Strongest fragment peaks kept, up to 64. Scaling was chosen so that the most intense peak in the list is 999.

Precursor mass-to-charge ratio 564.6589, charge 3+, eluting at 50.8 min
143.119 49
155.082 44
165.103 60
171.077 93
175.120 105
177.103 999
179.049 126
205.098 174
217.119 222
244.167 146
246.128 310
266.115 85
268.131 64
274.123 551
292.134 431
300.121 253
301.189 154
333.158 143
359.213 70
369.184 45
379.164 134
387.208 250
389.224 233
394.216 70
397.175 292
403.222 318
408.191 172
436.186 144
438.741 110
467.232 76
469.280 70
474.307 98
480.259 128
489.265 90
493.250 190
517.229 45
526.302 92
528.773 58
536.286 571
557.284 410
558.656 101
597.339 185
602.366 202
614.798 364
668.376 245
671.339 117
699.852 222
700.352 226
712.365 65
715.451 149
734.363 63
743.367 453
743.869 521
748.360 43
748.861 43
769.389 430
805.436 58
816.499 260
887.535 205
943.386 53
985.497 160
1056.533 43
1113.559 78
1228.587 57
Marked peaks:
m/z 403.222: b7^2+
m/z 816.499: y7
m/z 668.376: b6
m/z 887.535: y8
m/z 602.366: y5
m/z 715.451: y6
m/z 480.259: b9-H2O^2+
m/z 438.741: b8^2+
m/z 175.120: y1
m/z 558.656: precursor-H2O^3+
m/z 474.307: y4
m/z 489.265: b9^2+
m/z 394.216: b7-H2O^2+
m/z 805.436: b7
Proposed peptides:
* IVRPSN[Deamidated]HATIQSIVR (90%)
PTMs: deamidation on N6; Calculated monoisotopic mass: 1690.9479 Da; Cleavages seen: 7 of 14; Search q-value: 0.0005; Taxon: Homo sapiens; Observed mass: 1690.955 Da; Order not shown by the fragments: I1-N6, S12-V14

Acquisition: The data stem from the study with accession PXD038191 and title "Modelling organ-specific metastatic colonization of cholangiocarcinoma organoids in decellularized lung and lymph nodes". The origin of the sample is Homo sapiens. Sample conditions: material: decellularized lung tissue. Proteins were subjected to digestion with trypsin. Instrument: Orbitrap Fusion Lumos (fragmentation by HCD).